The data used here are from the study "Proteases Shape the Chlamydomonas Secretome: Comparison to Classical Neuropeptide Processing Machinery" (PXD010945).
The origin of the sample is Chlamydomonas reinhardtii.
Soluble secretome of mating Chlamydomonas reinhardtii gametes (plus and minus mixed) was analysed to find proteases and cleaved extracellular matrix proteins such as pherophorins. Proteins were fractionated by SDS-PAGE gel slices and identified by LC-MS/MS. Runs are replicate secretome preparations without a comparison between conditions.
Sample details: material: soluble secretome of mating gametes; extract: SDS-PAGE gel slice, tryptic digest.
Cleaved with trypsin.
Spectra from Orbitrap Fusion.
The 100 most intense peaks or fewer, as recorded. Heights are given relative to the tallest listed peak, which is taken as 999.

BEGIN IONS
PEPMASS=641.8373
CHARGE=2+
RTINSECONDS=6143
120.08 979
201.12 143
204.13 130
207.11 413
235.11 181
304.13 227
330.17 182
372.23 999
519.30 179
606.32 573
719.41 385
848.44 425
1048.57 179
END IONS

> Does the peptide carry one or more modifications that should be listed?
No.

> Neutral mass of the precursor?
Taking the proton mass 1.00728 off the m/z and then multiplying by 2 gives 1281.660 Da.

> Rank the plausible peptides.
FSSLEISFPAGK, secure

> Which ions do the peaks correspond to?
* 120.08 = immonium F
* 201.12 = internal SL
* 204.13 = y2
* 207.11 = a2
* 235.11 = b2
* 304.13 = b3-H2O
* 330.17 = internal SLE
* 372.23 = y4
* 519.30 = y5
* 606.32 = y6
* 719.41 = y7
* 848.44 = y8
* 1048.57 = y10

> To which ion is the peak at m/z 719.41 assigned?
Ion: y7. m/z: 719.41. Corresponds to the last 7 residues (ISFPAGK), charge 1+.

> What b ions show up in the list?
b2.

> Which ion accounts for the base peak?
m/z 372.23: y4, the last 4 residues (PAGK), charge 1+.

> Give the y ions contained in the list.
y2, y4, y5, y6, y7, y8 and y10.